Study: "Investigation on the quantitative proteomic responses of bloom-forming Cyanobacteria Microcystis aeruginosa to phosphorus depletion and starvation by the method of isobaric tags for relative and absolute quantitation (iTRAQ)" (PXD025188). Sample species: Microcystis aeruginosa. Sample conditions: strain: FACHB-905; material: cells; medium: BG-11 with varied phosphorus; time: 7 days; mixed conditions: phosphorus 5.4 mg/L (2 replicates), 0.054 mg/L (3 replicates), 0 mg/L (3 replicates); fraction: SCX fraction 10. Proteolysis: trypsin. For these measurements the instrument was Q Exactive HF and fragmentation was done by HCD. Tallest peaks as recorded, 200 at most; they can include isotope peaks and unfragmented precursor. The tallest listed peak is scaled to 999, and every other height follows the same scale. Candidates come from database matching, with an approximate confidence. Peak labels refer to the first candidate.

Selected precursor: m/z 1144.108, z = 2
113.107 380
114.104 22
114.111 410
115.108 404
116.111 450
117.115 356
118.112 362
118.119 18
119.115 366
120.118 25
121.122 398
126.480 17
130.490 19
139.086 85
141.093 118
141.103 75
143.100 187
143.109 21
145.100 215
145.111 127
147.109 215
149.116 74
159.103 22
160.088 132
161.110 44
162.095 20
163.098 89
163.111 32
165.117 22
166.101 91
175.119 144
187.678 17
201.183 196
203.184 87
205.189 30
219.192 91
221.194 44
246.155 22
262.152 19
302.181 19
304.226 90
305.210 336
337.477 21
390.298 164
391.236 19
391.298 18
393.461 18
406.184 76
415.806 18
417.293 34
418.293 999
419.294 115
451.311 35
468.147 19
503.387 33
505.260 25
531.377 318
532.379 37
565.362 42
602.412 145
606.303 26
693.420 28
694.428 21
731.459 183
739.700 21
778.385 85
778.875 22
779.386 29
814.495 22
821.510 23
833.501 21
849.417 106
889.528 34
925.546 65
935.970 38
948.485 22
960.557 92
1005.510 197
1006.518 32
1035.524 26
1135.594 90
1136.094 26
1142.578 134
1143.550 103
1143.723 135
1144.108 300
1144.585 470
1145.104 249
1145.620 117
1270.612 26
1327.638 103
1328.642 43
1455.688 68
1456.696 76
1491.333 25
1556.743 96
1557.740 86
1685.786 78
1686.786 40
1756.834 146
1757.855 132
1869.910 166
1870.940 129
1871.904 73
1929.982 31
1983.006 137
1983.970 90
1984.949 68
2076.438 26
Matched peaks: y(1) +R at 175.119, y(2) +A at 246.155, y(3) +C[Carbamidomethyl] at 406.184, y(4) +V at 505.260, y(5) +T at 606.303, y(7) +TA at 778.385, y(8) +A at 849.417, y(9) +V at 948.485, y(10) +G at 1005.510, y(12) +QH at 1270.612, y(13) +G at 1327.638, y(15) +GA at 1455.688, y(16) +T at 1556.743, y(16)^2+ at 778.875, y(17) +E at 1685.786, y(18) +A at 1756.834, y(19) +I at 1869.910, b(1) +[iTRAQ8plex]-I at 418.293, b(2) +I at 531.377, b(3) +A at 602.412, b(4) +E at 731.459, b(6) +TG at 889.528, b(7) +A at 960.557, b(5)-H2O at 814.495, a(1) at 390.298, a(2) at 503.387, precursor-NH3^2+ at 1135.594, precursor^2+ at 1144.108, cleaved tag at 305.210, reporter ion at 113.107, reporter ion at 114.104, reporter ion at 114.111, reporter ion at 115.108, reporter ion at 116.111, reporter ion at 117.115, reporter ion at 118.112, reporter ion at 118.119, reporter ion at 119.115, reporter ion at 120.118, reporter ion at 121.122, a(1) isotope at 391.298, b(1) isotope at 419.294, b(2) isotope at 532.379, y(7) isotope at 779.386, y(10) isotope at 1006.518, precursor-NH3^2+ isotope at 1136.094, y(13) isotope at 1328.642, y(15) isotope at 1456.696, y(16) isotope at 1557.740, y(17) isotope at 1686.786
Top candidate: [iTRAQ8plex]-IIAETGAGQHGVATATVC[Carbamidomethyl]AR
Probability: 0.99
Modified residues: an iTRAQ 8-plex tag on the N-terminus and carbamidomethylation on C18 | Molecular formula: C89[13C]7H163N30[15N]O31S | Monoisotopic mass: 2286.2057 Da | Intensity explained: 63% | Cleavages seen: 17 of 19 | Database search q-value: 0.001 | Source protein: Tryptophan synthase beta chain (trpB, B0JWC0) | Residues: 127-146 | Taxon: Microcystis aeruginosa | Order not shown by the fragments: Q9-H10, T14-A15